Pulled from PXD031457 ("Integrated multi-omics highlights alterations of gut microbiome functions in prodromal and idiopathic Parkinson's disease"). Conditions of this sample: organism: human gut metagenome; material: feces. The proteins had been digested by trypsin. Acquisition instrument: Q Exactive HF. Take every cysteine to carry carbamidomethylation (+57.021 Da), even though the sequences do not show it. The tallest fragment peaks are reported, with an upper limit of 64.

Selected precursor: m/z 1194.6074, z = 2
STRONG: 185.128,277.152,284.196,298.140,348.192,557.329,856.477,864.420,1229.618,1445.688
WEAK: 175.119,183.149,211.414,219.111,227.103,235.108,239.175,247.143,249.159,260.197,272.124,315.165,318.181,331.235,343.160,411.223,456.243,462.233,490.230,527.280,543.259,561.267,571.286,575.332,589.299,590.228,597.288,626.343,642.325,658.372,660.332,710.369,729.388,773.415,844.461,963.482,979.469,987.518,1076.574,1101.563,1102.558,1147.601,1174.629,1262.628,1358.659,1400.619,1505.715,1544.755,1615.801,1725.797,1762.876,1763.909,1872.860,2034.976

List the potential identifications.
ALVAN[Deamidated]GVFAVSEGANMPTTPEAIK
Match probability: 95%

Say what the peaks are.
185.13 b2; 219.11 FA internal; 227.10 PE internal; 247.14 VF internal; 260.20 y2; 272.12 N[Deamidated]GV internal; 284.20 b3; 298.14 PEA internal; 318.18 VFA internal; 331.24 y3; 343.16 VAN[Deamidated]G internal; 411.22 PEAI internal; 527.28 b6; 557.33 y5; 597.29 PTTPEA internal; 626.34 b7; 658.37 y6; 773.42 b8; 844.46 b9; 856.48 y8; 987.52 y9; 1101.56 y10; 1102.56 y22^2; 1229.62 y12; 1358.66 y13; 1445.69 y14; 1544.76 y15; 1615.80 y16; 1762.88 y17